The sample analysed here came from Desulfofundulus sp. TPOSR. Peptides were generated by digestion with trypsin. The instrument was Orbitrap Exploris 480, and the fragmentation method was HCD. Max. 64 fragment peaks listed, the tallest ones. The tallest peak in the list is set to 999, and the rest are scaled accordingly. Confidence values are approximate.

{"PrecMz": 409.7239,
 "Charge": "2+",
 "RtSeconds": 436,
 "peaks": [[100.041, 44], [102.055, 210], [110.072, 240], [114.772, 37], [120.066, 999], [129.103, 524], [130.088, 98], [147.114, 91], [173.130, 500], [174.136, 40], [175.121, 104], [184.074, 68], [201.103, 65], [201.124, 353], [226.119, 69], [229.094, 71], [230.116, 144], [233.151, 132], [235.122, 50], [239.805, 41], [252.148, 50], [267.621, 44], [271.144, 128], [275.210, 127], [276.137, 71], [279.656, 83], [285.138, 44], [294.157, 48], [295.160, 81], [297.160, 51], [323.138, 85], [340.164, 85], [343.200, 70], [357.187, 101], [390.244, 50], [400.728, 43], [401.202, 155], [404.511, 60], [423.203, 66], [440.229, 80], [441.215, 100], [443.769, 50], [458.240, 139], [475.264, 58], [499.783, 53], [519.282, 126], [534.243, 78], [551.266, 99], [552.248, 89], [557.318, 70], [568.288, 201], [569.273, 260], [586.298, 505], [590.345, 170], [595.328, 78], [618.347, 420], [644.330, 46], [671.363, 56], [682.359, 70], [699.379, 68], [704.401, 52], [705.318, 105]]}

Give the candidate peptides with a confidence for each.
  NNKTQIT (0.99)

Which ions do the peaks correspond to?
{"120.07": "y1", "233.15": "y2", "590.35": "y5", "704.40": "y6", "229.09": "b2", "357.19": "b3", "458.24": "b4", "586.30": "b5", "699.38": "b6", "102.06": "y1-H2O", "343.20": "y3-H2O", "340.16": "b3-NH3", "440.23": "b4-H2O", "441.22": "b4-NH3", "568.29": "b5-H2O", "569.27": "b5-NH3", "285.14": "b5-NH3++", "682.36": "b6-NH3", "401.20": "parent-NH3++", "230.12": "internal TQ"}

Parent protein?
ATP-dependent zinc metalloprotease FtsH (ftsH, A0A1M6DXY9, Desulfofundulus thermosubterraneus), residues 382 to 388.

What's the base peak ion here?
The peak at m/z 120.066 comes from y1, that is, the last residue (T), charge 1+.

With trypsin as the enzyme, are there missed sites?
The missed-cleavage count is 1, with no cut after K3.